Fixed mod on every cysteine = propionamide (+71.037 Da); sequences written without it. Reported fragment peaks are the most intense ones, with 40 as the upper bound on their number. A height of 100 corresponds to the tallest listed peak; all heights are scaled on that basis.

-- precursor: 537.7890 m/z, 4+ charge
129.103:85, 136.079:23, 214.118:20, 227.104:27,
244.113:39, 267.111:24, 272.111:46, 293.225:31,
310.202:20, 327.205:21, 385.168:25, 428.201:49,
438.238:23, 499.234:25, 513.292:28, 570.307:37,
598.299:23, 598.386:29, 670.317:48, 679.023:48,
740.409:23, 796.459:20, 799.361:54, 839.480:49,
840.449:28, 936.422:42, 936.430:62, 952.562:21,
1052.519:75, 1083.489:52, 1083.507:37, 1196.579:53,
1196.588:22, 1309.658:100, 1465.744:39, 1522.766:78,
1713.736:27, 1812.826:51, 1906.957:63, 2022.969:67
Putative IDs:
1. IKPCIGGVILFHETMYQK (0.99)
PTMs: only the fixed ones
Formula: C99H158N24O25S2
Theoretical neutral mass: 2147.1271 Da
Mass error: -0.1 ppm
Matched intensity: 55%
Neutral mass: 2147.127 Da
Order taken from the database: P3-C4, T14-M15, Y16-K18
What each peak is:
- 438.238: y3 +YQK
- 670.317: y5 +TM
- 799.361: y6 +E
- 936.422: y7 +H
- 1083.489: y8 +F
- 1196.579: y9 +L
- 1309.658: y10 +I
- 1465.744: y12 +GV
- 1522.766: y13 +G
- 1906.957: y16 +PCI
- 679.023: y17³⁺ +K
- 513.292: b4
- 740.409: b7 +IGG
- 839.480: b8 +V
- 952.562: b9 +I
- 129.103: y1-H2O
- 214.118: internal GGV
- 267.111: internal HE
- 499.234: internal PCIGG
- 598.299: internal PCIGGV

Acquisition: The sample was obtained from Dicentrarchus labrax. Recorded for this sample: run type: pooled QC. The peptides come from proteins digested with trypsin. Run on TripleTOF 5600.